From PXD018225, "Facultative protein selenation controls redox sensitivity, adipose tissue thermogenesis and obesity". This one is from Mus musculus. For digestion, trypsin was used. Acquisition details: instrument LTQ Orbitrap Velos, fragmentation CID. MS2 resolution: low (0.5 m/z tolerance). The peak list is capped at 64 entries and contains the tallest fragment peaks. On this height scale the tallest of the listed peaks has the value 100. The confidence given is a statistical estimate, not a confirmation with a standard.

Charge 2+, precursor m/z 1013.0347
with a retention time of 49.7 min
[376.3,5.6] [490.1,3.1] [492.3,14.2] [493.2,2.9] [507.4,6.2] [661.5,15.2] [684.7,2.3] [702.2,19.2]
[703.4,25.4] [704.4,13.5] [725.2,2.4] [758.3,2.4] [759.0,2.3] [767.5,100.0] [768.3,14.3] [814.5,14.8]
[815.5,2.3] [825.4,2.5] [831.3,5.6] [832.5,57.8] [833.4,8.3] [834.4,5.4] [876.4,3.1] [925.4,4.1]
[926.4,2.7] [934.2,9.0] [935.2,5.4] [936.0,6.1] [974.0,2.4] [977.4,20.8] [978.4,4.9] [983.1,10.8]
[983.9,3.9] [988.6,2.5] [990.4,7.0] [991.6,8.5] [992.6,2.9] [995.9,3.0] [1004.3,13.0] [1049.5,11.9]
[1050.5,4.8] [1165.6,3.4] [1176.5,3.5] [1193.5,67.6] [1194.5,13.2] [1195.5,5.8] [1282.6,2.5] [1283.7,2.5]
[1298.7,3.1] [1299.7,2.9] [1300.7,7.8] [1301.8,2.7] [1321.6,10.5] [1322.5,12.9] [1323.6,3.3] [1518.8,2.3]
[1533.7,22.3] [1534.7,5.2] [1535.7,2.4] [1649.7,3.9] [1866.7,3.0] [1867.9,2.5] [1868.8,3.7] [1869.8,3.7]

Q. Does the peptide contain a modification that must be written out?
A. Yes: a TMT 6/10/11-plex tag on the N-terminus and a TMT 6/10/11-plex tag on K13.

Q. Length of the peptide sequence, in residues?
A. 13 residues long.

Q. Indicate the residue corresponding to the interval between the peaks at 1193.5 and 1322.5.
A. Gap: 129.0 | Match: glutamate (E) | Residue mass: 129.0

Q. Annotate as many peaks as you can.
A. y1 +K(tmt) 376.3 | y2 +M 507.4 | y4 +PV 703.4 | y5 +E 832.5 | y9 1321.6 | y9^2+ 661.5 | y11 +PD 1533.7 | y11^2+ 767.5 | b2 +(tmt)-FD 492.3 | b8 1193.5 | b9 +E 1322.5 | b11 +PV 1518.8 | b12 +M 1649.7 | y2-NH3 490.1 | y5-H2O 814.5 | b6-NH3 990.4 | b8-NH3 1176.5 | prec-H2O^2+ 1004.3 | b2 M+1 493.2 | y5 M+1 833.4 | b8 M+1 1194.5 | b9 M+1 1323.6 | y11 M+1 1534.7

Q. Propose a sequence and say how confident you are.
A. (tmt)-FDPDRFADEPVMK(tmt)
Estimated confidence: 0.99

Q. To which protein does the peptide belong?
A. Cytochrome P450 20A1 (Cyp20a1, Q8BKE6), residues 384 to 396.

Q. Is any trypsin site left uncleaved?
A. Yes, 1: after R5.

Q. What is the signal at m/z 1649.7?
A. mz=1649.7; ion=b12; description=the first 12 residues (FDPDRFADEPVM), charge 1+